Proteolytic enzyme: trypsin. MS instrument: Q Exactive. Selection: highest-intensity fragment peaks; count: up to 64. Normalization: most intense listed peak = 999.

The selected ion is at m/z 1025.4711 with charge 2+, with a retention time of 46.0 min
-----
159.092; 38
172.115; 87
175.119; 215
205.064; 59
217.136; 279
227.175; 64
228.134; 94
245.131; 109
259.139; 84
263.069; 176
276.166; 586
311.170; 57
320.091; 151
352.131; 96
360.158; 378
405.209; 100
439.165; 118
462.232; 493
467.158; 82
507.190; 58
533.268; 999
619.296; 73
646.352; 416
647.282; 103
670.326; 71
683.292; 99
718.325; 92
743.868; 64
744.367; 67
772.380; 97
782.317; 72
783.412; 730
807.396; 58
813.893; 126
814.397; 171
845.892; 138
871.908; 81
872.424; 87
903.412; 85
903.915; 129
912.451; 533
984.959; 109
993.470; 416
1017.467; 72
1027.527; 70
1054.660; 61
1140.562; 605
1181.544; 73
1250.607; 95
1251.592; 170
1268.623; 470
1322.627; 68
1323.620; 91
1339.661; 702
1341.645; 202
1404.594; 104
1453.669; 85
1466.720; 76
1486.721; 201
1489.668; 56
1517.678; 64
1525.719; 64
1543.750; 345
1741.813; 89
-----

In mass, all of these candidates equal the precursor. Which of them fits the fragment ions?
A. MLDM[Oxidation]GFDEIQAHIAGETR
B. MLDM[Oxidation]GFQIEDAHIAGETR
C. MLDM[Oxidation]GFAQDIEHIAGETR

C

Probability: 99%
Ion assignments:
m/z 175.119: y1
m/z 276.166: y2
m/z 405.209: y3
m/z 462.232: y4
m/z 533.268: y5
m/z 646.352: y6
m/z 783.412: y7
m/z 912.451: y8
m/z 1140.562: y10
m/z 1268.623: y11
m/z 1339.661: y12
m/z 1486.721: y13
m/z 743.868: y13²⁺
m/z 1543.750: y14
m/z 772.380: y14²⁺
m/z 845.892: y15²⁺
m/z 903.412: y16²⁺
m/z 245.131: b2
m/z 360.158: b3
m/z 507.190: b4
m/z 782.317: b7
m/z 1404.594: b12
m/z 1517.678: b13
m/z 259.139: y2-NH3
m/z 1250.607: y11-H2O
m/z 1251.592: y11-NH3
m/z 1322.627: y12-NH3
m/z 813.893: y15-CH4SO²⁺
m/z 1741.813: y16-CH4SO
m/z 647.282: b6-CH4SO
m/z 718.325: b7-CH4SO
m/z 1453.669: b13-CH4SO
m/z 217.136: a2
m/z 993.470: p-CH4SO²⁺
m/z 205.064: internal M[Oxidation]G
m/z 263.069: internal DM[Oxidation]
m/z 320.091: internal DM[Oxidation]G
m/z 352.131: internal M[Oxidation]GF
m/z 467.158: internal DM[Oxidation]GF
m/z 744.367: y13²⁺ M+1
m/z 814.397: y15-CH4SO²⁺ M+1
m/z 903.915: y16²⁺ M+1
m/z 1323.620: y12-NH3 M+1